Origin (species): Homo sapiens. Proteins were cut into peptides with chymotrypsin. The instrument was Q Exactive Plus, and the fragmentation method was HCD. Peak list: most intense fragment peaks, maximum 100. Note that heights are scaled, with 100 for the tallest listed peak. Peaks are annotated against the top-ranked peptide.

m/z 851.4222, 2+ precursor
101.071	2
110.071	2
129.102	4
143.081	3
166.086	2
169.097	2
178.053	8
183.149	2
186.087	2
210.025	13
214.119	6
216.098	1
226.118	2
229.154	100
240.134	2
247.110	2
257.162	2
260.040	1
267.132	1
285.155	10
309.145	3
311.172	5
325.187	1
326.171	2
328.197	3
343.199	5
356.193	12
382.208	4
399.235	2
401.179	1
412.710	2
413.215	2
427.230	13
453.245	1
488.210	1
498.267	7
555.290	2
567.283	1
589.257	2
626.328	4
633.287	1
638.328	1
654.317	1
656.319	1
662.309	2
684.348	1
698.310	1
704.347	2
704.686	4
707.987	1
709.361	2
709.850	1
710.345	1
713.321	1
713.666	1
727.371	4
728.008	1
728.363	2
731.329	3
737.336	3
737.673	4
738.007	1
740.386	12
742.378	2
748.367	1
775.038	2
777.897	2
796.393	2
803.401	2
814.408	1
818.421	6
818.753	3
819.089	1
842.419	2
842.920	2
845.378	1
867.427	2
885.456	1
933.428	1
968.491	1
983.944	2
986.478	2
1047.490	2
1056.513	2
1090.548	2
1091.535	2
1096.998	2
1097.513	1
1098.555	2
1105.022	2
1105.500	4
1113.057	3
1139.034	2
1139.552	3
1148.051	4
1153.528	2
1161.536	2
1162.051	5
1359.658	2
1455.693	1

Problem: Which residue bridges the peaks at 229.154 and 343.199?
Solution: It works out to 114.045, which fits asparagine (N) (residue mass 114.043).

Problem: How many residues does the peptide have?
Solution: Peptide length = 19 residues.

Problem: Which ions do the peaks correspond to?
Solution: [(229.154, "y2 +PL"), (343.199, "y3 +N"), (143.081, "b2 +AA"), (214.119, "b3 +A"), (285.155, "b4 +A"), (356.193, "b5 +A"), (427.230, "b6 +A"), (498.267, "b7 +A"), (626.328, "b8 +Q"), (727.371, "b9 +T"), (814.408, "b10 +S"), (885.456, "b11 +A"), (986.478, "b12 +T"), (1359.658, "b16"), (325.187, "y3-H2O"), (326.171, "y3-NH3"), (709.361, "b9-H2O"), (710.345, "b9-NH3"), (796.393, "b10-H2O"), (867.427, "b11-H2O"), (968.491, "b12-H2O"), (1056.513, "b13-NH3"), (1455.693, "b17-H2O"), (257.162, "a4"), (328.197, "a5"), (399.235, "a6"), (842.419, "precursor-H2O++"), (842.920, "precursor-NH3++"), (186.087, "internal-NA"), (216.098, "internal-TN"), (401.179, "internal-TNAN"), (101.071, "imm Q")]

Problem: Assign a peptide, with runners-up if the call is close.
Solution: AAAAAAAQTSATSTNANPL, confident

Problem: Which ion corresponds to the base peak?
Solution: The peak at m/z 229.154 is the ion y2, which here means the last 2 residues (PL), charge 1+.

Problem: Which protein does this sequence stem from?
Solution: CUGBP Elav-like family member 2 (CELF2, O95319), residues 287 to 305.

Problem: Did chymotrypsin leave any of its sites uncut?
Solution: No missed sites.

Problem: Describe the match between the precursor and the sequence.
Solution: Calculated m/z 851.4237 implies an error of -1.8 ppm.